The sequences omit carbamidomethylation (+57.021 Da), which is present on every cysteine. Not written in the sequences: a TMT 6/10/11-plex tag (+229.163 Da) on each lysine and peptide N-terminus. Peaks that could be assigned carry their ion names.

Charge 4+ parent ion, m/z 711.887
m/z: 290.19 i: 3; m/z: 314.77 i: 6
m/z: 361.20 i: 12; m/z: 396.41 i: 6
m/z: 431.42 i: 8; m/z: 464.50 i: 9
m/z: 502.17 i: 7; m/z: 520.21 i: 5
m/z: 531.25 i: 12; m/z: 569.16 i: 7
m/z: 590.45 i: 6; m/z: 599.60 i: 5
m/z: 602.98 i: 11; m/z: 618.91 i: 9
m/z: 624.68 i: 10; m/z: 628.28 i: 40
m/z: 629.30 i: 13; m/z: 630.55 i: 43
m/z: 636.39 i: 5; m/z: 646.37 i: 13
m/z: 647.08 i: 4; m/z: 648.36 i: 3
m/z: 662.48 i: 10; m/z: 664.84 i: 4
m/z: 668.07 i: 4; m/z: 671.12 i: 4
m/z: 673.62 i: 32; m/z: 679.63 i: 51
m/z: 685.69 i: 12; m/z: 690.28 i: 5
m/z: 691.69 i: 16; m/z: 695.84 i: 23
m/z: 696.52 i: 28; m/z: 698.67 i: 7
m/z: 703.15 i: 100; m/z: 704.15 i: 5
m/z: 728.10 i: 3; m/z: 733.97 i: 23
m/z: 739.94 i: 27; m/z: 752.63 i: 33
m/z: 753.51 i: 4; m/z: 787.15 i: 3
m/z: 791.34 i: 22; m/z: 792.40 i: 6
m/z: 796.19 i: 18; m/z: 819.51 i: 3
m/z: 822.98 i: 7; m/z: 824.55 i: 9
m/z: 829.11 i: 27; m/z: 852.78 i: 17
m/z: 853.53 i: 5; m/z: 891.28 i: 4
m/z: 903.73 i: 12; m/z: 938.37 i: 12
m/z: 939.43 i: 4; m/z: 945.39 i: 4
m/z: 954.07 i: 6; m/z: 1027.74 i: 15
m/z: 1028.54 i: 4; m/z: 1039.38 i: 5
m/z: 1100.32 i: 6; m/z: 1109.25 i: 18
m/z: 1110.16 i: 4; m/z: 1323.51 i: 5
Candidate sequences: not identified
Measured neutral mass: 2843.519 Da

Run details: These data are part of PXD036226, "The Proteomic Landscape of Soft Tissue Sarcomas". Species of origin: Homo sapiens. Sample details: material: formalin-fixed paraffin-embedded tumour tissue; clinical group: soft tissue sarcoma; mixed: 10 sarcoma patient samples plus pooled reference; fraction: high-pH fraction 04. Proteins were proteolysed with trypsin. Mass spectrometer: Orbitrap Fusion Lumos. Fragmentation method: CID. Fragment tolerance: 0.5 m/z.